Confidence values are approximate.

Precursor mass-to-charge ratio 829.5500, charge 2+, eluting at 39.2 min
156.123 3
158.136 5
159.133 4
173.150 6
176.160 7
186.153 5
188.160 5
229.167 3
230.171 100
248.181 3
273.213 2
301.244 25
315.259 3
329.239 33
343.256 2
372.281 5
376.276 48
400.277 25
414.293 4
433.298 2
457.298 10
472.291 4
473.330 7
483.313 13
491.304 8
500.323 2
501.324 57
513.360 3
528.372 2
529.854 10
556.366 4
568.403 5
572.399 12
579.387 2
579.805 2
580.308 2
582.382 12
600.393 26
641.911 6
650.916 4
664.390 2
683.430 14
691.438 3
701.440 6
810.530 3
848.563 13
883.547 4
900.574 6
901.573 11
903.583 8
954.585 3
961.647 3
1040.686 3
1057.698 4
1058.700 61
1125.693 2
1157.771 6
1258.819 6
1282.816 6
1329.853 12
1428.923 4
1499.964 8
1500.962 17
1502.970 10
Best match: (tmt)-VATVPIK(tmt)DK(tmt)
Confidence: 99%
Mods: a TMT 6/10/11-plex tag on the N-terminus, a TMT 6/10/11-plex tag on K7 and a TMT 6/10/11-plex tag on K9
Precursor mass error: +6.5 ppm
Share of listed intensity explained: 74%
Bond coverage: 8 of 8
Source protein: Microtubule-associated protein 4 (Map4, P27546)
Residues: 558-566
Order not shown by the fragments: none
Assigned peaks:
intact tag	230.17
a1	301.24
b1	329.24
a2	372.28
y1	376.28
b2	400.28
a3	473.33
b3-H2O	483.31
y2	491.30
b3	501.32
y5++	529.85
int. PIK(tmt)	568.40
a4	572.40
y6++	579.39
b4-H2O	582.38
b4	600.39
b8++	641.91
int. PIK(tmt)D	683.43
b6	810.53
y3	848.56
y4	961.65
y5-H2O	1040.69
y5	1058.70
y6	1157.77
y7	1258.82
b8	1282.82
y8	1329.85

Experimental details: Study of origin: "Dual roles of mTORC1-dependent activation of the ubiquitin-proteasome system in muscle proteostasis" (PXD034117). Species: Mus musculus. Sample details: material: skeletal muscle. The digestion used trypsin. Source instrument: Q Exactive HF.